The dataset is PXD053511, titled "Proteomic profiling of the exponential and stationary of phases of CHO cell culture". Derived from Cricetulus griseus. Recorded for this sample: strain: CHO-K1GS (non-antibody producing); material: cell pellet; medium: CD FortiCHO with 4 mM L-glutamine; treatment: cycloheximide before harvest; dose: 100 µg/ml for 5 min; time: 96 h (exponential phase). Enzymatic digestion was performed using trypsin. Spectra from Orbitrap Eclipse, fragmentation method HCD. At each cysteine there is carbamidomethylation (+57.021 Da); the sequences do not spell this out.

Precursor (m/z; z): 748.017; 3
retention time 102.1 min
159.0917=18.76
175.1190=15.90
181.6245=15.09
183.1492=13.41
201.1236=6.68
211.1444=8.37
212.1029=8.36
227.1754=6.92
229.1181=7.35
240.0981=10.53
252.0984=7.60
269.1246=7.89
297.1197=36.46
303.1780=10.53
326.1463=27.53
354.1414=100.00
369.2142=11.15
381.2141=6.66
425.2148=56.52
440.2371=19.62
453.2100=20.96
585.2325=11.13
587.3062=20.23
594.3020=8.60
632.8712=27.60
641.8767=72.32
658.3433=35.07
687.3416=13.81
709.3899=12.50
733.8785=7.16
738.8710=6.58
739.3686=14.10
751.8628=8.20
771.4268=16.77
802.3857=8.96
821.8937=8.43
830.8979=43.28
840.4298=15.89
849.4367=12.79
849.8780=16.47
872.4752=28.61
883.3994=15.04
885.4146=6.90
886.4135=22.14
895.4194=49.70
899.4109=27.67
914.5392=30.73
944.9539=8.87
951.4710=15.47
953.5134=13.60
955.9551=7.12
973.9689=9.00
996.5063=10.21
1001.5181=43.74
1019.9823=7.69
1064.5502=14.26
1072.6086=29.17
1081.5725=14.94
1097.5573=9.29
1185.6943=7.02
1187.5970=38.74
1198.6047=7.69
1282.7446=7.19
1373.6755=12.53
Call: [Gln->pyro-Glu]-QGAGGVEGTEWWETLAFHQR 0.99
Monoisotopic mass: 2241.0239 Da | Intensity explained: 59% | Cleavages seen: 17 of 19
Peak labels: 159.0917: imm(W), 175.1190: y1+, 201.1236: int. VE-CO, 212.1029: a3+, 229.1181: int. VE, 240.0981: b3+, 269.1246: a4+, 297.1197: b4+, 303.1780: y2+, 326.1463: a5+, 354.1414: b5+, 425.2148: a6+, 440.2371: y3+, 453.2100: b6+, 587.3062: y4+, 594.3020: y9++, 658.3433: y5+, 687.3416: y10++, 751.8628: y11++, 771.4268: y6+, 802.3857: y12++, 821.8937: y13-H2O++, 830.8979: y13++, 872.4752: y7+, 886.4135: y14-H2O++, 895.4194: y14++, 944.9539: y15++, 1001.5181: y8+, 1187.5970: y9+, 1373.6755: y10+